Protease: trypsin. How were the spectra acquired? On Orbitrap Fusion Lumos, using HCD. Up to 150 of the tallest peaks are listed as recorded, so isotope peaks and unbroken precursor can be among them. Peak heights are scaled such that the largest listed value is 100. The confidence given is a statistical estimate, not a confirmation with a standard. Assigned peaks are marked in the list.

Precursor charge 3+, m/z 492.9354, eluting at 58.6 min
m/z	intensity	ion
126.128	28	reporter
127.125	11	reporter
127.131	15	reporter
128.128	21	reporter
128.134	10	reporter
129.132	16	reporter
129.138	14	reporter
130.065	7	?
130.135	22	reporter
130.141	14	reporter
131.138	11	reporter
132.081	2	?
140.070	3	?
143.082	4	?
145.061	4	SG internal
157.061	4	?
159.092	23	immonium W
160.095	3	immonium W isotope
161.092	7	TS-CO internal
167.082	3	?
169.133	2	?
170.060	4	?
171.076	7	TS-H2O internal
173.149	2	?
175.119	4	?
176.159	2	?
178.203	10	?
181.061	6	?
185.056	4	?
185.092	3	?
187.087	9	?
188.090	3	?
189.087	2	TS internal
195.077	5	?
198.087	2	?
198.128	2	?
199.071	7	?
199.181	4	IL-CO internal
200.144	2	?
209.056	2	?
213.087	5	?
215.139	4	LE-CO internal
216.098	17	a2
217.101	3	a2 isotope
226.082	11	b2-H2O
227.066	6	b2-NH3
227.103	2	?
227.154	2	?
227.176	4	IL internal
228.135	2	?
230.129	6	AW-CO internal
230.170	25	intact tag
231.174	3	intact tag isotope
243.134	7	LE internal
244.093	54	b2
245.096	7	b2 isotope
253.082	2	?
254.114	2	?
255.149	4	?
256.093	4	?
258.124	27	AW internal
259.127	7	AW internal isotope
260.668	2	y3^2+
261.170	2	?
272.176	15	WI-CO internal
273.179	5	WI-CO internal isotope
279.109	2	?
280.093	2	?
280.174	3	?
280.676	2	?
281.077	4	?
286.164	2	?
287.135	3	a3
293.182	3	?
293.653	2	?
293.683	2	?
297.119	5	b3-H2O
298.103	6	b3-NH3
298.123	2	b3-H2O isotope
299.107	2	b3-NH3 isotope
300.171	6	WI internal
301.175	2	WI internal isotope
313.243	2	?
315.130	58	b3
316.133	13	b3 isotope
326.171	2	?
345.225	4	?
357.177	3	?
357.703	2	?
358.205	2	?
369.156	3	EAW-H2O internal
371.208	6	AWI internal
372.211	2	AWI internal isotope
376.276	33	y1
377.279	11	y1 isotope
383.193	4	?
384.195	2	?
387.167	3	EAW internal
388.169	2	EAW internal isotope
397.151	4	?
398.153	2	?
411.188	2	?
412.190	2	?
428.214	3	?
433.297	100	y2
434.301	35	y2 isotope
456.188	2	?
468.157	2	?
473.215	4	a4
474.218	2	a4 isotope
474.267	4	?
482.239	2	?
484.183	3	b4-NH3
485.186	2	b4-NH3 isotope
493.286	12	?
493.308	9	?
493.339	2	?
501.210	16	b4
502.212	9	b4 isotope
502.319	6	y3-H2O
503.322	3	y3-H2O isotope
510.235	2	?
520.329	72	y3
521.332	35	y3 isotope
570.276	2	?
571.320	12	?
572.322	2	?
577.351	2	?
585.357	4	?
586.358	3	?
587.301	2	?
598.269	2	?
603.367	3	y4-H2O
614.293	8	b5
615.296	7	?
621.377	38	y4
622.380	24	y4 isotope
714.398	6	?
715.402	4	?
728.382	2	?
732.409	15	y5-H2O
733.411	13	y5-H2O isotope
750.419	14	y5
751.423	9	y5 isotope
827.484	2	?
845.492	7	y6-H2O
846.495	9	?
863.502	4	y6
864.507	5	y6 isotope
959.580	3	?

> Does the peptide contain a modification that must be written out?
Yes, this peptide has a TMT 6/10/11-plex tag on K11.

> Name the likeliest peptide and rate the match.
NEAWILETSGK[TMT6plex] (very high, 99%)

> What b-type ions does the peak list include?
b2, b3, b4 and b5.

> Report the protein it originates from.
Secernin-3 (Scrn3, Q3TMH2), residues 161 to 171.